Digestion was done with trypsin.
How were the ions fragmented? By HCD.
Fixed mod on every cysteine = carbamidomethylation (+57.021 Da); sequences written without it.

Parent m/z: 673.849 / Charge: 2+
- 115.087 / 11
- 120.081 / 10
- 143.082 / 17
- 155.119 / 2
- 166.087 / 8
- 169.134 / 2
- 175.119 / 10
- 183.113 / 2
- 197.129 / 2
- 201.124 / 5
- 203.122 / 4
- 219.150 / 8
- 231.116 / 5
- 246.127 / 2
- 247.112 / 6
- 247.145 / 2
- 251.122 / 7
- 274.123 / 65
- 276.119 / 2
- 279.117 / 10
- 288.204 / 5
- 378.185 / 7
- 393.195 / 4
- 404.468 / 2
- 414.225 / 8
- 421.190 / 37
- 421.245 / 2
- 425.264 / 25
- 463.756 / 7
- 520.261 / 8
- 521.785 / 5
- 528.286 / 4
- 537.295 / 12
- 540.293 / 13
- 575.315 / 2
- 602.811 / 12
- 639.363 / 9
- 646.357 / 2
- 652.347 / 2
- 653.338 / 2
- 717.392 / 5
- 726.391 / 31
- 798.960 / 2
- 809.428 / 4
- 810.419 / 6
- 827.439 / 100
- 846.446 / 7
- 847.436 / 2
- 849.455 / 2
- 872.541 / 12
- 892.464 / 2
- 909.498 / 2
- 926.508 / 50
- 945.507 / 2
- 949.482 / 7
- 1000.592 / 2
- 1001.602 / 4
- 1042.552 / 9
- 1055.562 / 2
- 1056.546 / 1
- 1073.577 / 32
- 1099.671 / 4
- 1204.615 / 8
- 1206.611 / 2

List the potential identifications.
(carb)-VMFVTSVDHLR
Posterior probability: 0.99

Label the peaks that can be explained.
a1 (115.087), F immonium (120.081), b1 (143.082), y1 (175.119), int VT-H2O (183.113), int VT (201.124), int FV-CO (219.150), a2 (246.127), int FV (247.145), int MF-CO (251.122), b2 (274.123), int MF (279.117), y2 (288.204), int MFV (378.185), a3 (393.195), y7 2+ (414.225), b3 (421.190), y3 (425.264), y8 2+ (463.756), b4 (520.261), y9-H2O 2+ (528.286), y9 2+ (537.295), y4 (540.293), y10 2+ (602.811), y5 (639.363), y6 (726.391), y7-H2O (809.428), y7-NH3 (810.419), y7 (827.439), y8 (926.508), y9-H2O (1055.562), y9-NH3 (1056.546), y9 (1073.577), y10 (1204.615)
Probable co-eluting peptide: SSMPVEAASEALR/2 at m/z 674.33, with y5 (575.315), y6 (646.357), y7 (717.392), y9 (945.507), y10 (1042.552)